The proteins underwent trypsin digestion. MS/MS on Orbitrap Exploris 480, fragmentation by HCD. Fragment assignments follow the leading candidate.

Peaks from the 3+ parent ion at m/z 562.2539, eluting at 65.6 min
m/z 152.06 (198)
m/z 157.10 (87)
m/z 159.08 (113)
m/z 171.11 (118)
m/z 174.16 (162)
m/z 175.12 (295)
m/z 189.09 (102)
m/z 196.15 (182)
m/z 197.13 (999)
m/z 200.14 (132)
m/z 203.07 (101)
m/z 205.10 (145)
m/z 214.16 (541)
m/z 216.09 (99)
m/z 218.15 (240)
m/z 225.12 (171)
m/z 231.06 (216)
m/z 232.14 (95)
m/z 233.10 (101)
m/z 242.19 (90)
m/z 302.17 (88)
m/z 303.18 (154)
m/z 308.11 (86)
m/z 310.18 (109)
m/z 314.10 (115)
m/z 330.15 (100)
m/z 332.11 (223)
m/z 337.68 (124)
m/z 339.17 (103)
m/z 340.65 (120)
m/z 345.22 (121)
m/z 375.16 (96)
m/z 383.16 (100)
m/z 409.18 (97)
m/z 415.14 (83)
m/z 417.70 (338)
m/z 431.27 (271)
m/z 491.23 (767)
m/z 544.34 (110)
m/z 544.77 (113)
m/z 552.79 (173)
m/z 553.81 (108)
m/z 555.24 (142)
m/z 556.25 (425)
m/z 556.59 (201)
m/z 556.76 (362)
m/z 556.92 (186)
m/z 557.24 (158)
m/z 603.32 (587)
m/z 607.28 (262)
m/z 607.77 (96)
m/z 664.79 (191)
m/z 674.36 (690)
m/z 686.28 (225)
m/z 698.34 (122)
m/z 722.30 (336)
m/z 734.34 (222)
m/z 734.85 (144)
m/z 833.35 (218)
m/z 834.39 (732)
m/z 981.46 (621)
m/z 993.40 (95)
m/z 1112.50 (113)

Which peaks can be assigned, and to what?
y1 (175.12), KA internal (200.14), DD-CO internal (203.07), TM-CO internal (205.10), a2 (214.16), b2-NH3 (225.12), DD internal (231.06), y2 (232.14), TM internal (233.10), y6^2+ (302.17), y3 (303.18), DDT-H2O internal (314.10), DDT internal (332.11), y7^2+ (337.68), b3-H2O (339.17), y8-NH3^2+ (409.18), y8^2+ (417.70), y4 (431.27), y9^2+ (491.23), b5-H2O (555.24), prec-H2O^3+ (556.25), y10^2+ (556.76), y6 (603.32), y11^2+ (607.28), y12^2+ (664.79), y7 (674.36), b6-H2O (686.28), y13^2+ (722.30), b7-H2O (833.35), y8 (834.39), y9 (981.46), y10 (1112.50)

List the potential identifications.
QIDDTMFC[+57.0215]AGDKAGR
Conf.: 0.99
Other contenders: none

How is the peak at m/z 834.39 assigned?
The peak at m/z 834.39 is assigned to y8, which represents the last 8 residues (CAGDKAGR), charge 1+.